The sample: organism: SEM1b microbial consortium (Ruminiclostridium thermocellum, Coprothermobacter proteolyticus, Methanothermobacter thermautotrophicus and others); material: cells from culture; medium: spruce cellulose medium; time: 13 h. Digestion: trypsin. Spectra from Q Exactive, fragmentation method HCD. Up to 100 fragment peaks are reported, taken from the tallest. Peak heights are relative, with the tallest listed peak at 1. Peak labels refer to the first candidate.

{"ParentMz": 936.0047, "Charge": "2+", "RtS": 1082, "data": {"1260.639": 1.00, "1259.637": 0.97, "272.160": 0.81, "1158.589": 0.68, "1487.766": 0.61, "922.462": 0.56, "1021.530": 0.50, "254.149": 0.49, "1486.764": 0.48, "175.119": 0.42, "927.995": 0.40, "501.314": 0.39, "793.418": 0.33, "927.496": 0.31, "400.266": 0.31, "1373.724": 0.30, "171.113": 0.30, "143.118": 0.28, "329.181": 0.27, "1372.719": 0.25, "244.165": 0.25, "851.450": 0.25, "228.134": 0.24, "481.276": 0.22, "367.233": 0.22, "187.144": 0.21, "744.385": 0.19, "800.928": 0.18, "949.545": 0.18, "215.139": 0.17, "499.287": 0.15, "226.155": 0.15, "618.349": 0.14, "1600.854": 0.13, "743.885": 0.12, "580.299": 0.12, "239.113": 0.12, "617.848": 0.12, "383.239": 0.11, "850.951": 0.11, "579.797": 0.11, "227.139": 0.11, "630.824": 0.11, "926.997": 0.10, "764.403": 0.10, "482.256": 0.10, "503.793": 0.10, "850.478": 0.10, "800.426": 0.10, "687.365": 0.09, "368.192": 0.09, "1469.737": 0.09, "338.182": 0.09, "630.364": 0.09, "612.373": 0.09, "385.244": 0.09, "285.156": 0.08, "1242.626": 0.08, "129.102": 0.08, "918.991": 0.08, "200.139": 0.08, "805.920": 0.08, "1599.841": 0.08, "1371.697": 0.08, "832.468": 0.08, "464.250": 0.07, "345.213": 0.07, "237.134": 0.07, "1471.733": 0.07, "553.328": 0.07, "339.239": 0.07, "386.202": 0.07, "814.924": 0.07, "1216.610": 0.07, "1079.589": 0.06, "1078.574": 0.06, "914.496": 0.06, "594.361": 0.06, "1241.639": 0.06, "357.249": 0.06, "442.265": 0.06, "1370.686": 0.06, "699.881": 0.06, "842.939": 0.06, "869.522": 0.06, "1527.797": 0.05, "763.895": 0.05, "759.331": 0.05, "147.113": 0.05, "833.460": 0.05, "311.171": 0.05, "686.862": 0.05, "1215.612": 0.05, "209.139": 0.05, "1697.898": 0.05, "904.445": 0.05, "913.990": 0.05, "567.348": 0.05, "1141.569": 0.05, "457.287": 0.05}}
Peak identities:
143.118	a2+
171.113	b2+
175.119	y1+
187.144	IT-CO internal
200.139	IN-CO internal
209.139	HV-CO internal
215.139	IT internal
226.155	PK internal
228.134	IN internal
237.134	HV internal
239.113	TH internal
244.165	a3+
254.149	b3-H2O+
272.160	b3+
311.171	TIN-H2O internal
329.181	TIN internal
338.182	THV internal
357.249	a4+
367.233	b4-H2O+
383.239	y3-NH3+
385.244	b4+
400.266	y3+
442.265	ITIN internal
481.276	b5-H2O+
482.256	b5-NH3+
499.287	b5+
501.314	y4+
579.797	y9++
580.299	y9++ isotope
594.361	b6-H2O+
612.373	b6+
686.862	y11++
743.885	y12++
744.385	y12++ isotope
793.418	y6+
800.426	y13++
800.928	y13++ isotope
832.468	b8-H2O+
850.478	b8+
850.951	y14++
904.445	y7-H2O+
922.462	y7+
926.997	p-H2O++
927.496	p-NH3++
927.995	p-NH3++ isotope
949.545	b9+
1021.530	y8+
1141.569	y9-NH3+
1158.589	y9+
1259.637	y10+
1260.639	y10+ isotope
1370.686	b12+
1371.697	b12+ isotope
1372.719	y11+
1373.724	y11+ isotope
1469.737	y12-NH3+
1471.733	b13+
1486.764	y12+
1487.766	y12+ isotope
1599.841	y13+
1600.854	y13+ isotope
Putative peptide: GITINITHVEYETPKR
How sure: 0.99
Runners-up: none in contention
Calculated mass: 1869.9949 Da
Matched intensity: 83%
Bonds covered: 12 of 15
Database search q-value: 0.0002
Taxon: Coprothermobacter proteolyticus
Observed mass: 1869.995 Da
Residues the ladder does not order: G1-I2, Y11-E12, P14-K15